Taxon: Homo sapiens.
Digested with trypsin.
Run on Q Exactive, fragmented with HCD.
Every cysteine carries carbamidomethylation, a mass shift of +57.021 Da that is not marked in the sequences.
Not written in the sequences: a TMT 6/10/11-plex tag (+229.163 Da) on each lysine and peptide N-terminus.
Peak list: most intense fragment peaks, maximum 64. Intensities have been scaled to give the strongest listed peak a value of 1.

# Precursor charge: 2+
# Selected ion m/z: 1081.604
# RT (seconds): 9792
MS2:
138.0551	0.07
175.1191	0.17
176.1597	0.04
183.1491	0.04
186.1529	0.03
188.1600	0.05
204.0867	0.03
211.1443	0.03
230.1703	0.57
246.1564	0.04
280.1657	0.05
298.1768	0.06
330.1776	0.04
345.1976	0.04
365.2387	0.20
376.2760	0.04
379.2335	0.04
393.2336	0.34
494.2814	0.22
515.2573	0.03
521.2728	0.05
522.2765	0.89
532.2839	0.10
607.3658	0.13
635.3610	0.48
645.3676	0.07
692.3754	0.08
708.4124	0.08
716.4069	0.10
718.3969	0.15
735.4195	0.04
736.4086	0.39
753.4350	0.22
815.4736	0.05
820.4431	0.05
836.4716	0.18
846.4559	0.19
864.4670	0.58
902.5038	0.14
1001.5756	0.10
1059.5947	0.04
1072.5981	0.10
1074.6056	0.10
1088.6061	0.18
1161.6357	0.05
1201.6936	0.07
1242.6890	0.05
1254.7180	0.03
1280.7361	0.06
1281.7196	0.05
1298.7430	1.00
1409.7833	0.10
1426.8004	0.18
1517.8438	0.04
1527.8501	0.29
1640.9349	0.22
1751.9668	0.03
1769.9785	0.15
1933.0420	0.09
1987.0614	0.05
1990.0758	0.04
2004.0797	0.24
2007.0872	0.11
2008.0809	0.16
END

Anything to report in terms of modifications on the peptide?
No.

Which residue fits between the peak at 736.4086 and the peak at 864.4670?
Here the gap is 128.0584, a match for glutamine (Q) with its residue mass of 128.0586.

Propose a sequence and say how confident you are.
YELTQPLSVSVALGQTAR
Reliability: high

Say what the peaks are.
* 1298.74 = y13
* 522.28 = b2
* 864.47 = b5
* 230.17 = whole tag
* 635.36 = b3
* 736.41 = b4
* 393.23 = b1
* 1527.85 = y15
* 494.28 = a2
* 1640.93 = y16
* 365.24 = a1
* 846.46 = b5-H2O
* 1426.80 = y14
* 1088.61 = y11
* 836.47 = a5
* 175.12 = y1
* 1769.98 = y17
* 718.40 = b4-H2O
* 902.50 = y9
* 607.37 = a3
* 1409.78 = y14-NH3
* 1072.60 = prec-H2O^2
* 532.28 = y5
* 1001.58 = y10
* 716.41 = y7
* 1074.61 = b7
* 708.41 = a4
* 645.37 = y6
* 1201.69 = y12
* 298.18 = internal PLS
* 1280.74 = y13-H2O
* 815.47 = y8
* 280.17 = internal PLS-H2O
* 1161.64 = b8
* 1242.69 = b9-H2O
* 1281.72 = y13-NH3
* 246.16 = y2
* 183.15 = internal PL-CO
* 1517.84 = b12
* 330.18 = y3-NH3
* 211.14 = internal PL
* 515.26 = y5-NH3
* 1751.97 = y17-H2O

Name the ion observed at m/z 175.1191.
It is y1 at m/z 175.1191: the last residue (R), charge 1+.

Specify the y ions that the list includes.
y1, y2, y5, y6, y7, y8, y9, y10, y11, y12, y13, y14, y15, y16 and y17.

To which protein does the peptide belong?
Immunoglobulin lambda variable 3-9 (IGLV3-9, A0A075B6K5), residues 21 to 38.